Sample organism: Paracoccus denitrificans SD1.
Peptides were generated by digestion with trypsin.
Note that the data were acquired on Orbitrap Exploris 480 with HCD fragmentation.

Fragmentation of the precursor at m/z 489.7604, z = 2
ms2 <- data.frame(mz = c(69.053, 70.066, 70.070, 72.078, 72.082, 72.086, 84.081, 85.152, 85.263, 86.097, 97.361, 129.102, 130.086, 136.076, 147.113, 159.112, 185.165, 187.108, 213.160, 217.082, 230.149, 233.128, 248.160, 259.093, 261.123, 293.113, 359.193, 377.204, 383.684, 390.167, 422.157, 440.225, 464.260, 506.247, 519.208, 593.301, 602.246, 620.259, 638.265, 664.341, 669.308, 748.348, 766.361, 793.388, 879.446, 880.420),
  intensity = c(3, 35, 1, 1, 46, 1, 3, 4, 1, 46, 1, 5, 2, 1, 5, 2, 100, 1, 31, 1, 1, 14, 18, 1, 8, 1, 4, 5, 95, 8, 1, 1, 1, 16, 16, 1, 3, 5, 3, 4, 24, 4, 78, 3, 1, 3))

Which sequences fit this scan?
VLPYEETK, almost certain, 99%

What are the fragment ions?
185.165: a2; 383.684: y6^2; 766.361: y6; 72.082: imm(V); 86.097: imm(L/I); 70.066: imm(P); 213.160: b2; 669.308: y5; 248.160: y2; 506.247: y4; 519.208: int(PYEE); 233.128: int(PY-28); 261.123: int(PY); 390.167: int(PYE); 620.259: int(PYEET); 377.204: y3; 147.113: y1; 129.102: y1-18; 359.193: y3-18; 748.348: y6-18; 84.081: imm(K-17); 130.086: y1-17; 422.157: int(YEE); 293.113: int(YE); 440.225: y7^2; 259.093: int(EE); 136.076: imm(Y); 879.446: y7; 230.149: y2-18
Apparently also in the isolation window: VSEAEAFAR (2+), giving 187.108: b2; 464.260: y4; 593.301: y5; 664.341: y6; 793.388: y7; 880.420: y8